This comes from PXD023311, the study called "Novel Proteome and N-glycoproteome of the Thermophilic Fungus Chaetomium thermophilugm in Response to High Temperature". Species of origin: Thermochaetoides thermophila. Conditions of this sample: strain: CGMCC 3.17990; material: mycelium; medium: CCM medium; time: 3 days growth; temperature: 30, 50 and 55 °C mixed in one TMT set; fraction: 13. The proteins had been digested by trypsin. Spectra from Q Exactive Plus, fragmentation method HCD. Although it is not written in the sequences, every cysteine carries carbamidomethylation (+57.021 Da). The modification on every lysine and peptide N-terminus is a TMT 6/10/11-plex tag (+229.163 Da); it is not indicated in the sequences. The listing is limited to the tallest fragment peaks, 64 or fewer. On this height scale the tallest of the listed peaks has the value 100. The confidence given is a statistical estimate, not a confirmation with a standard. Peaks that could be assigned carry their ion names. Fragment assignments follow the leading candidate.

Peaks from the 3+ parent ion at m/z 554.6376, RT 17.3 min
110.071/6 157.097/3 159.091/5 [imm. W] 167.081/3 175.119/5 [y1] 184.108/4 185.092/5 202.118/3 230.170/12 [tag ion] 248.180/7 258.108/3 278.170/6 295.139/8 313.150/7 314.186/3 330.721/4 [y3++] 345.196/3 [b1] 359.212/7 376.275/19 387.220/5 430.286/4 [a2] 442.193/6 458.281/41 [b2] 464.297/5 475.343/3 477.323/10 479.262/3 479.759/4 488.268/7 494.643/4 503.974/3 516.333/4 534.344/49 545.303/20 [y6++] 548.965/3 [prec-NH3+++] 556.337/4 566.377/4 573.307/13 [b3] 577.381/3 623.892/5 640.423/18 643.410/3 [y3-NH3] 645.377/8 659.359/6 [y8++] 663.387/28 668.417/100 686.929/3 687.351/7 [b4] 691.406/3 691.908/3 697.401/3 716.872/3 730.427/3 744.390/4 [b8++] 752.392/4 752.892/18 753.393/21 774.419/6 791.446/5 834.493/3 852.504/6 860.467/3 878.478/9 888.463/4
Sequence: DLDNWEQKR (secure, 98%)
Mods: only the fixed ones | Calculated mass: 1660.8939 Da | Backbone bonds with an ion: 6 of 8 | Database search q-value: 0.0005 | From protein: Cytochrome c oxidase assembly protein COX16, mitochondrial (CTHT_0014460, G0S1Q7) | Protein positions: 95-103